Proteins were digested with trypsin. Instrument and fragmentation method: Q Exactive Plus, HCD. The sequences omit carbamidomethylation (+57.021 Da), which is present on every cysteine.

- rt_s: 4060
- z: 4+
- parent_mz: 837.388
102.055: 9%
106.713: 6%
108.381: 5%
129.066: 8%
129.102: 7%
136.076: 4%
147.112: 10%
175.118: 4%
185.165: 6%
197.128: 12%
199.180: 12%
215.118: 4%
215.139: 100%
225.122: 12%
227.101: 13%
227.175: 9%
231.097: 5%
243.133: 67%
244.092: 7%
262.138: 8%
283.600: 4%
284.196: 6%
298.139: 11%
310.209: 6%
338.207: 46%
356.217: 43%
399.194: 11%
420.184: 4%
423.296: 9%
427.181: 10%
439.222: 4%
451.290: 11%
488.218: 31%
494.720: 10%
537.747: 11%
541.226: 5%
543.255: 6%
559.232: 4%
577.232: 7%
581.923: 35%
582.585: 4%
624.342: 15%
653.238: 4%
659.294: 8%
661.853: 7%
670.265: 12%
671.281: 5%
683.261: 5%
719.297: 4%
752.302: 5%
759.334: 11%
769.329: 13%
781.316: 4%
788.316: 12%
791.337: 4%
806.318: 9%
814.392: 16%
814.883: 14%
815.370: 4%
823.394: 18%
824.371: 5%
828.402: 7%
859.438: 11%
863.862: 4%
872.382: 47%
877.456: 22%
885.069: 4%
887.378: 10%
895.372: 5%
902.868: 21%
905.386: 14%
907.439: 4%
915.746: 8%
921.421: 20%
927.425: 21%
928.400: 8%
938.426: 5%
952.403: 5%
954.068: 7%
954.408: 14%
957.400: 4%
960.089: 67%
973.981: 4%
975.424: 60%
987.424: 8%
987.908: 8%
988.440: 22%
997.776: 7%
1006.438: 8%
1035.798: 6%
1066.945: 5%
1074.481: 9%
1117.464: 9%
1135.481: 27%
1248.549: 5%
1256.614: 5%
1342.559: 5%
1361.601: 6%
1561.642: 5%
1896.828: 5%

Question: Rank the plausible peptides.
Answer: EILLPPHEEESVTEPEAENEVPSS[+79.9663]PKHDK
Reliability: very likely

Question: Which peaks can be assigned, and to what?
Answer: 102.055 -> a1+, 129.102 -> y1-H2O+, 147.112 -> y1+, 197.128 -> VP internal, 199.180 -> IL-CO internal, 215.139 -> a2+, 225.122 -> b2-H2O+, 227.101 -> EP internal, 227.175 -> IL internal, 231.097 -> TE internal, 243.133 -> b2+, 244.092 -> EN internal, 262.138 -> y2+, 298.139 -> PEA internal, 338.207 -> b3-H2O+, 356.217 -> b3+, 399.194 -> y3+, 427.181 -> EPEA internal, 439.222 -> y8-H3PO4++, 451.290 -> b4-H2O+, 488.218 -> y8++, 537.747 -> y9++, 541.226 -> PEAEN internal, 577.232 -> PSS[+79.9663]PK internal, 581.923 -> y15+++, 624.342 -> y5+, 659.294 -> y11++, 670.265 -> PEAENE internal, 719.297 -> PPHEEE internal, 759.334 -> y13++, 791.337 -> y6+, 823.394 -> y15-H3PO4++, 863.862 -> y15-NH3++, 872.382 -> y15++, 877.456 -> y8-H3PO4+, 895.372 -> y23+++, 928.400 -> y16-NH3++, 938.426 -> y17-H3PO4++, 960.089 -> y25+++, 975.424 -> y8+, 987.424 -> y17++, 997.776 -> y26+++, 1074.481 -> y9+, 1256.614 -> b11-H2O+, 1342.559 -> y23++

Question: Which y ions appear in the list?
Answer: y1, y2, y3, y5, y6, y8, y9, y11, y13, y15, y17, y23, y25 and y26.

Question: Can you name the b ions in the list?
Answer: b2 and b3.

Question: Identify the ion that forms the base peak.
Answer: At m/z 215.139 the ion is a2+, which denotes the first 2 residues (EI), charge 1+, minus CO.